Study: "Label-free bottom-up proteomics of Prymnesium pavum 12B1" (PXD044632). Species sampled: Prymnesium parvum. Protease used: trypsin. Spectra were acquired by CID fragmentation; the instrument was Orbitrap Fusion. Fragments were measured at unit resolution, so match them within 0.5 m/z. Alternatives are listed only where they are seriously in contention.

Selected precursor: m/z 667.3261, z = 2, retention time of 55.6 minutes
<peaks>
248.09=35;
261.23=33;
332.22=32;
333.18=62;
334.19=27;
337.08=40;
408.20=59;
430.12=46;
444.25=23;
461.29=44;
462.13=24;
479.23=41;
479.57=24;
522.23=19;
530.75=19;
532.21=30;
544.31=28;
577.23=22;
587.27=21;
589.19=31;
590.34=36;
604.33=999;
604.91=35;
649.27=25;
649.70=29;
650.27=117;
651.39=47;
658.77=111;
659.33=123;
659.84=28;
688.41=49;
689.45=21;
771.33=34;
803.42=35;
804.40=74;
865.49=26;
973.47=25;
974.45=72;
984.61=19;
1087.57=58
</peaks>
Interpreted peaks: 461.29 y_4, 589.19 y_5, 688.41 y_6, 803.42 y_7, 248.09 b_2, 444.25 y_4-NH3, 689.45 y_6 isotope
Proposed peptide: SC[+57.0215]IGLDVQQTGR (fairly high, 90%)
Mods: carbamidomethylation on C2 | Calculated monoisotopic mass: 1332.6456 Da | Precursor error: -6.0 ppm | Share of listed intensity explained: 9% | Bond coverage: 5 of 11 | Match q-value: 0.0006 | Source protein: histidine kinase (AB1Y20_010543, A0AB34JSY6) | Position in protein: 95-106 | Order taken from the database: S1-C2, I3-L5, Q9-R12